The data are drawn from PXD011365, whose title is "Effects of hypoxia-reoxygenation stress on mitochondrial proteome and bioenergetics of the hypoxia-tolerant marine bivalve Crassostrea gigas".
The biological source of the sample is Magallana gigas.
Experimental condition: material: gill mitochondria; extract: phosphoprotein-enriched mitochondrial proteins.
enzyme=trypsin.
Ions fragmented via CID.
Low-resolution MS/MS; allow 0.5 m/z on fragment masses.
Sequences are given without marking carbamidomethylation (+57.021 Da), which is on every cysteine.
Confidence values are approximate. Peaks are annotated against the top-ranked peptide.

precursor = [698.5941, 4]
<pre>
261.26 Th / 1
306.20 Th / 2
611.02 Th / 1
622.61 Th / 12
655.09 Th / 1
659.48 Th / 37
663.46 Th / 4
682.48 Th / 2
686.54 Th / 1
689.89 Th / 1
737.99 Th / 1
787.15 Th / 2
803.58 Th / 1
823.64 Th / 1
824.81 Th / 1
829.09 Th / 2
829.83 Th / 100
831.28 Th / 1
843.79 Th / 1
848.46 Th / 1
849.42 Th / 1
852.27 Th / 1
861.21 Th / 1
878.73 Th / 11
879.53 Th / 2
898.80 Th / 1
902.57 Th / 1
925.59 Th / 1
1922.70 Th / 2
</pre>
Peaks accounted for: 787.15 y14++, 829.83 y23+++, 659.48 b13++, 878.73 y24+++ or y16++
Top candidate: SAFPEGADIFALVDSTFKDANDVPHK
Confidence: 0.60
Competing matches: none of these (confidence 0.40)